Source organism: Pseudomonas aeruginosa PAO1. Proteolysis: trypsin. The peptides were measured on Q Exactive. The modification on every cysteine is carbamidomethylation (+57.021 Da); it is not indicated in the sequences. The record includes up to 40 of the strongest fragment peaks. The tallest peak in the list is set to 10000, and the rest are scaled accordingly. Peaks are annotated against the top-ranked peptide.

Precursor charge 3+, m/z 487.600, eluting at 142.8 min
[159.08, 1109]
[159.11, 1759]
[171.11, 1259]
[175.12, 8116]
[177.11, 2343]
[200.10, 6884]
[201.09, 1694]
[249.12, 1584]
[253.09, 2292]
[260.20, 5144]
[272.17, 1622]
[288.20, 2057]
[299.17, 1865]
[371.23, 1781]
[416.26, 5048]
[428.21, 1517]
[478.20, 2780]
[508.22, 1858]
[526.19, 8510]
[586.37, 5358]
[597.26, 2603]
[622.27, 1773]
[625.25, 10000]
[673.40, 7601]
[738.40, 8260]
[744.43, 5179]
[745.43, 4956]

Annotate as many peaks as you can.
175.12: y1; 288.20: y2; 416.26: y3; 586.37: y5; 673.40: y6; 744.43: y7; 200.10: b2; 299.17: b3; 159.08: int(AS); 171.11: int(VA); 201.09: int(AE); 428.21: int(QVAE)

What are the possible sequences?
AQVAEFAASVAQLR
Conf.: 0.99

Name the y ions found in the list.
y1, y2, y3, y5, y6 and y7.

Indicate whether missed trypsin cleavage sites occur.
No.

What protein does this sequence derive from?
PspA/IM30 family protein (PA3731, Q9HXR1), residues 108 to 121.

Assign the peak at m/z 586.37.
The signal at m/z 586.37 is annotated y5: the last 5 residues (VAQLR), charge 1+.